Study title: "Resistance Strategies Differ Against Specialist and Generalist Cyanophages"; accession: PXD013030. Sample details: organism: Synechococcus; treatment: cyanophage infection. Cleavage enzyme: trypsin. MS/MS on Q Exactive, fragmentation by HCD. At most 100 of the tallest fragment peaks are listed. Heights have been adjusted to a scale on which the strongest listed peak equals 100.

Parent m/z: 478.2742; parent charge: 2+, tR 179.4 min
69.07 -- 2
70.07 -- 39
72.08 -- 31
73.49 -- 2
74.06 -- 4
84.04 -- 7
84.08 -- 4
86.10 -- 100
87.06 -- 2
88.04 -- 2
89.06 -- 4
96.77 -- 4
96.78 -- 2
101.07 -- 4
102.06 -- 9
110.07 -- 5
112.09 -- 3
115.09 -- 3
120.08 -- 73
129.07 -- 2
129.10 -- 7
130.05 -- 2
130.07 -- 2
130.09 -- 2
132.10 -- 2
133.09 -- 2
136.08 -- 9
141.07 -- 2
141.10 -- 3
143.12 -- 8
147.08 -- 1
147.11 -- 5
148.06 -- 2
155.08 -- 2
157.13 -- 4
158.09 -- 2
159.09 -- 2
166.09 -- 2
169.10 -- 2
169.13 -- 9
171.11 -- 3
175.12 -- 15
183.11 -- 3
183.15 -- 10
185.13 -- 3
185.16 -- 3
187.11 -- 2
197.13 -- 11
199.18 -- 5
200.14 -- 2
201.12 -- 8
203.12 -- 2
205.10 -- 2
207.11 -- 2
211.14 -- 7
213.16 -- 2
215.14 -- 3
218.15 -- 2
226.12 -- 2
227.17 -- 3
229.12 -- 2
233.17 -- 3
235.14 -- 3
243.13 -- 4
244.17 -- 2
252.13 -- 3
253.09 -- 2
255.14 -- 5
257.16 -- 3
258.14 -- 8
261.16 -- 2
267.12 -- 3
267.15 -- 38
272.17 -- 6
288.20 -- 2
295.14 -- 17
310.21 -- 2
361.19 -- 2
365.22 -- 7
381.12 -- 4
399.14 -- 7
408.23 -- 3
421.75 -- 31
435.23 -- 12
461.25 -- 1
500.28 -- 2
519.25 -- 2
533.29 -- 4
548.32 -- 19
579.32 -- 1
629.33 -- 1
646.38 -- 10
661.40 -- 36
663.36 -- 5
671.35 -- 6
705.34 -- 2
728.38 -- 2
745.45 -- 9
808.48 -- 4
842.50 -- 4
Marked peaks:
- y1, 175.12
- y2, 272.17
- y3, 435.23
- y4, 548.32
- y5, 661.40
- y6, 808.48
- b2, 295.14
- b3, 408.23
- y1-NH3, 158.09
- y2-NH3, 255.14
- a2, 267.15
- LL-CO internal, 199.18
- LL internal, 227.17
- FL-CO internal, 233.17
- FL internal, 261.16
- imm P, 70.07
- imm L/I, 86.10
- imm R-NH3, 112.09
- imm F, 120.08
- imm Y, 136.08
Rank 1: FFLLYPR
ID confidence: confident, 99%
Formula: C50H70N10O9
Calculated mass: 954.5327 Da
Mass error: +1.2 ppm
Intensity explained: 53%
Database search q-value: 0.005
Precursor neutral mass: 954.534 Da
Peptide ends: one end was not made by the enzyme
Residues whose order the peaks leave open: none